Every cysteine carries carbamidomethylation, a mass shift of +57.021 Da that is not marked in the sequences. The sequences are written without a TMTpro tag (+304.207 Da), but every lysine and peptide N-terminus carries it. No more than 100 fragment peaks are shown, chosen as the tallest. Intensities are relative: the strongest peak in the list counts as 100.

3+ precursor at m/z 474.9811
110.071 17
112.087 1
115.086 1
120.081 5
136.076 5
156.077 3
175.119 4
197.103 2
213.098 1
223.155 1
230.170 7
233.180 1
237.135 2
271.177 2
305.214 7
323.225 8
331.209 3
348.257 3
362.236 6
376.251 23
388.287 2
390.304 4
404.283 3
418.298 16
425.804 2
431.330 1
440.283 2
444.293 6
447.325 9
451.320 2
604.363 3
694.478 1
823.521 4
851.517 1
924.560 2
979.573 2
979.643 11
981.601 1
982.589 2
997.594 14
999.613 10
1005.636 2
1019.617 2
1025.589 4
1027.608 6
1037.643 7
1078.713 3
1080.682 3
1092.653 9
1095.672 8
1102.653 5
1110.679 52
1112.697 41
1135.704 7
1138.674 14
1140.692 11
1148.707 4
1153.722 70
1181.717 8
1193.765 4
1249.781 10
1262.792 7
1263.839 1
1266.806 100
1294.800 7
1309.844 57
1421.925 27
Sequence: LKEVGRI, high, 90%
Mods: only the fixed ones; Formula: C52[13C]14H117N13[15N]4O16; Precursor mass error: -0.0 ppm; Bonds covered: 4 of 6; Neutral mass: 1421.921 Da; Order taken from the database: G5-I7
Assigned peaks: 112.09 immonium R-NH3; 271.18 y_2-NH3; 305.21 cleaved tag; 390.30 a_1; 418.30 b_1; 425.80 b_2++; 444.29 y_4; 979.64 b_3; 1005.64 y_6; 1078.71 b_4

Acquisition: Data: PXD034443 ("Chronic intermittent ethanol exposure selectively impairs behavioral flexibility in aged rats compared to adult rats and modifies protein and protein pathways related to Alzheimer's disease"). Species: Rattus norvegicus. The sample: material: hippocampus; time: young adult (8 weeks old at start); tmt mix: ethanol gavage and water gavage rats; fraction: 15. enzyme=trypsin. MS used: Q Exactive HF.